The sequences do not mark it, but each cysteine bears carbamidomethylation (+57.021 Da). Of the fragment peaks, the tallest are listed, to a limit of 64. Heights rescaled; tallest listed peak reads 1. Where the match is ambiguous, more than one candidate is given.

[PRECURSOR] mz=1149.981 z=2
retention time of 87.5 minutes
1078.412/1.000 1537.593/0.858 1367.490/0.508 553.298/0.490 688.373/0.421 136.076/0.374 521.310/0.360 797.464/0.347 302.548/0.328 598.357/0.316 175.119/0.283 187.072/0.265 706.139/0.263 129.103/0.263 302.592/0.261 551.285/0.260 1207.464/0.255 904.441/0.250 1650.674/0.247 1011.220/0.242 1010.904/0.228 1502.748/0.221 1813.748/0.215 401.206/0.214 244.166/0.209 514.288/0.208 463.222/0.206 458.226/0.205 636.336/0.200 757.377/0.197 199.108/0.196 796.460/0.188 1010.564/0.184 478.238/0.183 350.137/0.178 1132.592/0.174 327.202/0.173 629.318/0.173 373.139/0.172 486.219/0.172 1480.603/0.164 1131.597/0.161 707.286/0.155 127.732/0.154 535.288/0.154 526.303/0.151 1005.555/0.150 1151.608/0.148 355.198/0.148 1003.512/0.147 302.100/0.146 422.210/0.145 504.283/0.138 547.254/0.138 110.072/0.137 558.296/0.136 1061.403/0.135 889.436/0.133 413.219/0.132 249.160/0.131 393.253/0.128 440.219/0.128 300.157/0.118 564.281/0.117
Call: ADEGIYLGLCEPCNCNGNSR, 0.99
Share of listed intensity explained: 37%
Backbone bonds with an ion: 11 of 19
Precursor neutral mass: 2297.947 Da
Fragment annotation:
* 1078.412 = y9+
* 1537.593 = y13+
* 1367.490 = y11+
* 136.076 = imm. Y
* 175.119 = y1+
* 187.072 = b2+
* 1207.464 = y10+
* 1650.674 = y14+
* 1813.748 = y15+
* 463.222 = int(EGIY)
* 458.226 = a5+
* 373.139 = b4+
* 486.219 = b5+
* 707.286 = y6+
* 302.100 = int(DEG)
* 547.254 = y5+
* 1061.403 = y9-NH3+
* 300.157 = int(EGI)

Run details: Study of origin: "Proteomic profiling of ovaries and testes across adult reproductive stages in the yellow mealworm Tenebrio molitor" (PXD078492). Source species: Tenebrio molitor. Conditions of this sample: material: ovary; time: 1 days post-eclosion. Peptides were generated by digestion with trypsin. The spectra come from Q Exactive HF, and fragmentation was by HCD.